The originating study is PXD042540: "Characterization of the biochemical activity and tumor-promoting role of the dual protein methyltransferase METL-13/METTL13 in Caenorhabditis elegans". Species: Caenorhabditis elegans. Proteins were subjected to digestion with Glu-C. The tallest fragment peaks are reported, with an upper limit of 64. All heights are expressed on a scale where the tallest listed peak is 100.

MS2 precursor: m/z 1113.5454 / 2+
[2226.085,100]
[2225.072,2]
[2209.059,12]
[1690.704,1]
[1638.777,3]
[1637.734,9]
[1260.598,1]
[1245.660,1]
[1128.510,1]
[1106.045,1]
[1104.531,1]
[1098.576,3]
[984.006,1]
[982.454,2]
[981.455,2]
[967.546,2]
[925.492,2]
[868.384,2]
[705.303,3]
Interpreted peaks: 705.303 -> y6 | 868.384 -> y7 | 981.455 -> y8 | 1128.510 -> y9 | 967.546 -> b8 | 1098.576 -> b9 | 1245.660 -> b10 | 925.492 -> b15++ | 1104.531 -> prec-H2O++ | 2226.085 -> prec | 982.454 -> y8 M+1
Proposed peptide: LQDRVQQVMFLYSQLDNE, highly likely, 90%
Mods: none
Chemical formula: C97H152N26O32S
Share of listed intensity explained: 79%
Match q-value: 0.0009
Neutral mass: 2225.076 Da
Order not shown by the fragments: L1-V8, S13-L15, D16-E18